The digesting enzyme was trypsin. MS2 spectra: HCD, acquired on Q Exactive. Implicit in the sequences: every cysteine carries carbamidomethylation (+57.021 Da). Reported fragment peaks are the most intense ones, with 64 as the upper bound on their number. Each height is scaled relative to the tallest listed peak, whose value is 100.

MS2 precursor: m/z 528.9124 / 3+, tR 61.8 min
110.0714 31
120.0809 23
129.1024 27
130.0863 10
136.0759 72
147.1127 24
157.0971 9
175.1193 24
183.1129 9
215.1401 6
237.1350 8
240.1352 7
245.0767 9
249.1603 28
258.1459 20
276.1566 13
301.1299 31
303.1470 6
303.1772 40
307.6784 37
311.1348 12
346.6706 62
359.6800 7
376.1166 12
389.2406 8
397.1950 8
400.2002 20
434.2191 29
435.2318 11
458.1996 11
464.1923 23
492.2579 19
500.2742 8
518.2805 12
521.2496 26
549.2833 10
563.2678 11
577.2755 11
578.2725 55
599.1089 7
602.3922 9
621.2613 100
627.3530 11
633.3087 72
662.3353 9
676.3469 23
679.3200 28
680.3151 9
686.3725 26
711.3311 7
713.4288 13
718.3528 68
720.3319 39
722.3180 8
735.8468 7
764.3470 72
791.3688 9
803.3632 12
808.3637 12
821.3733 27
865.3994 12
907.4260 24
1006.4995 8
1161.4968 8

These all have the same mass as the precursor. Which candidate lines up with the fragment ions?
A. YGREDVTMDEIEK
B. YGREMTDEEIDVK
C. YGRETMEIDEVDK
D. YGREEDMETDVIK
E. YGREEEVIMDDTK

Select A (YGREDVTMDEIEK). The matched b and y ions number 12 for A, 2 for B, 5 for C, 2 for D and 2 for E.

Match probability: 99%
What each peak is: y1-H2O 129.1024 | y1-NH3 130.0863 | Imm-Y 136.0759 | y1 147.1127 | y2-H2O 258.1459 | y2 276.1566 | b5^2 311.1348 | internal MDE 376.1166 | y3 389.2406 | internal GRED 458.1996 | y4-H2O 500.2742 | y4 518.2805 | b5 621.2613 | y5 633.3087 | y12^2 711.3311 | b6 720.3319 | y6 764.3470 | b7-H2O 803.3632 | b7 821.3733 | y7 865.3994
Another precursor seems to contribute: IYYHVVETGSMGAR [z=3] - y1 175.1193 | y3 303.1772 | y4 434.2191 | y5 521.2496 | b4 577.2755 | y6 578.2725 | b5 676.3469 | y7 679.3200 | y8 808.3637 | y9 907.4260 | y10 1006.4995